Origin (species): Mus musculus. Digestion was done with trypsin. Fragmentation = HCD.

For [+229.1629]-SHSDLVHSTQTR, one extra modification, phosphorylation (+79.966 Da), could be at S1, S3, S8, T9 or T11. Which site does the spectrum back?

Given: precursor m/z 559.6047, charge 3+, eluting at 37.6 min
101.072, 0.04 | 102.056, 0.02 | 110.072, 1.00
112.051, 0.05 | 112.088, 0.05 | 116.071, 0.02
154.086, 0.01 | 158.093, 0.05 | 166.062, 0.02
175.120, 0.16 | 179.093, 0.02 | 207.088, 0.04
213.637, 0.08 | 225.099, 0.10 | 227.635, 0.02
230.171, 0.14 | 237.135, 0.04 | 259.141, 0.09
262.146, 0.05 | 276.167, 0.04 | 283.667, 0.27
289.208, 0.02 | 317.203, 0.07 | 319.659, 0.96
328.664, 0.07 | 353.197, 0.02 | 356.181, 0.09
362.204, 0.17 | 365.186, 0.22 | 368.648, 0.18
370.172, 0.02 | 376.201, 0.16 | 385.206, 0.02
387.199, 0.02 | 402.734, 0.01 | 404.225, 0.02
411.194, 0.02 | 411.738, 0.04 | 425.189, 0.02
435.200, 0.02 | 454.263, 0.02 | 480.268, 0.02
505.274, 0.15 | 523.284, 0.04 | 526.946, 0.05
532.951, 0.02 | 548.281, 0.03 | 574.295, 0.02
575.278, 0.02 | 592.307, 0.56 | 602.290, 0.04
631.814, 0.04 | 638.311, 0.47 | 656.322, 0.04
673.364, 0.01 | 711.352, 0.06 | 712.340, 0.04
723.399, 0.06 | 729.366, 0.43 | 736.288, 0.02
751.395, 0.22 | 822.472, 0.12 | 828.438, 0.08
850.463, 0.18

The observation of b_2 2+ at 227.635, b_1 at 317.203 and b_2 at 454.263 is consistent with S3 and inconsistent with S1. Agreement with y_6 2+ at 365.186, y_5 at 592.307 and y_6 at 729.366 is found for S3 but not for S8. For y_6 2+ at 365.186, y_5 at 592.307 and y_6 at 729.366, S3 gives a match and placement on T9 gives none. The site turns out to be S3: [+229.1629]-SHS[+79.9663]DLVHSTQTR.

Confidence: 99%
Explained peaks: 101.072 Q immonium | 110.072 H immonium | 112.088 R-NH3 immonium | 158.093 y_1-NH3 | 175.120 y_1 | 207.088 int(HS-H2O) | 225.099 int(HS) | 227.635 b_2 2+ | 230.171 whole tag | 237.135 int(VH) | 259.141 y_2-NH3 | 262.146 b_3-H3PO4 2+ | 276.167 y_2 | 289.208 a_1 | 317.203 b_1 | 319.659 b_4-H3PO4 2+ | 356.181 y_6-H2O 2+ | 365.186 y_6 2+ | 368.648 b_4 2+ | 376.201 b_5-H3PO4 2+ | 387.199 y_3-NH3 | 404.225 y_3 | 425.189 b_5 2+ | 454.263 b_2 | 505.274 y_4 | 523.284 b_3-H3PO4 | 526.946 precursor-H3PO4 3+ | 574.295 y_5-H2O | 575.278 y_5-NH3 | 592.307 y_5 | 631.814 y_11-H3PO4 2+ | 638.311 b_4-H3PO4 | 711.352 y_6-H2O | 712.340 y_6-NH3 | 729.366 y_6 | 736.288 b_4 | 751.395 b_5-H3PO4 | 828.438 y_7 | 850.463 b_6-H3PO4